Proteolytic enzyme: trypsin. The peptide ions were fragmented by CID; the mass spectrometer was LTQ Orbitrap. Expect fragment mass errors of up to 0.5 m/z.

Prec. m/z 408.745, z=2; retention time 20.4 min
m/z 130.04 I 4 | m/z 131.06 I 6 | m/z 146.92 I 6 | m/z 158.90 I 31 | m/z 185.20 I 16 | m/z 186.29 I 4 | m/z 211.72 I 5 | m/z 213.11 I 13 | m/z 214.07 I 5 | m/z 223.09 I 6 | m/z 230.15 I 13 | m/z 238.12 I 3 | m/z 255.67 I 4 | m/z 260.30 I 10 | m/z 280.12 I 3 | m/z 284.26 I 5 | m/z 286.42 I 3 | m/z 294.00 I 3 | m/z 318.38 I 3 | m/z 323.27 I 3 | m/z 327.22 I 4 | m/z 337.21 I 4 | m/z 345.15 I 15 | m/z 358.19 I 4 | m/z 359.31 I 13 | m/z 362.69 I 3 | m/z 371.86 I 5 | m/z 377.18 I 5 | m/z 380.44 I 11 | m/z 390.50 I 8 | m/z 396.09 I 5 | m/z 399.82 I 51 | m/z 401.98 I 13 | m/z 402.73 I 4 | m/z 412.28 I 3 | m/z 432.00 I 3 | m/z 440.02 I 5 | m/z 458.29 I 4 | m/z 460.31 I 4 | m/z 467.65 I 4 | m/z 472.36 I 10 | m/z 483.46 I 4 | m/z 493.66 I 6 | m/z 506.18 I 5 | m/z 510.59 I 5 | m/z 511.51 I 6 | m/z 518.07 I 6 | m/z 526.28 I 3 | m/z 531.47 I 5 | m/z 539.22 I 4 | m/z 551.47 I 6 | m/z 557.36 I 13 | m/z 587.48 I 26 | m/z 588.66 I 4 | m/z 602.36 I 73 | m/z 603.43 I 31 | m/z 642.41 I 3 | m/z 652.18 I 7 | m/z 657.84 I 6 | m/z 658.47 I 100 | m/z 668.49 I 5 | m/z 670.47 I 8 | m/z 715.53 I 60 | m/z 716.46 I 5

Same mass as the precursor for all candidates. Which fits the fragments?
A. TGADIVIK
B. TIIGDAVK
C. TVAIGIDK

A

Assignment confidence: almost certain, 99%
Peak identities: 260.30 y2, 359.31 y3, 472.36 y4, 587.48 y5, 658.47 y6, 715.53 y7, 230.15 b3, 345.15 b4, 458.29 b5, 557.36 b6, 670.47 b7, 213.11 b3-NH3, 327.22 b4-H2O, 131.06 a2, 399.82 precursor-H2O++, 588.66 y5 isotope, 716.46 y7 isotope